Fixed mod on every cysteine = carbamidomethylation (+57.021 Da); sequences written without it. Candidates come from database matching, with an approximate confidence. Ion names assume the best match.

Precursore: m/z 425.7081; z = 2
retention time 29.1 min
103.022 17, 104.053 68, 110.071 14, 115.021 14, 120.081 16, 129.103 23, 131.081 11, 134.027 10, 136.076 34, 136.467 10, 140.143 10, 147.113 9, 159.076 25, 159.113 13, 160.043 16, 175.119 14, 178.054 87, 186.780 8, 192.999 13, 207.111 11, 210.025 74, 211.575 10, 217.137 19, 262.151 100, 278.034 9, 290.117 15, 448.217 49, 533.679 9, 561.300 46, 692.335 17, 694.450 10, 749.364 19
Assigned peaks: 175.119 is y1 +R | 262.151 is y2 +S | 448.217 is y4 +AD | 561.300 is y5 +I | 692.335 is y6 +M | 749.364 is y7 +G | 159.076 is b2 +TG | 290.117 is b3 +M | 131.081 is a2 | 104.053 is imm. M
Leading candidate: TGMIADSR
Reliability: 0.99
Modified residues: none; Formula: C33H59N11O13S; Monoisotopic mass: 849.4015 Da; Error: +0.2 ppm; Bond coverage: 6 of 7; Measured neutral mass: 849.402 Da; Residues whose order the peaks leave open: A5-D6

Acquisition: The enzyme used for digestion was trypsin. Acquisition: HCD on Q Exactive.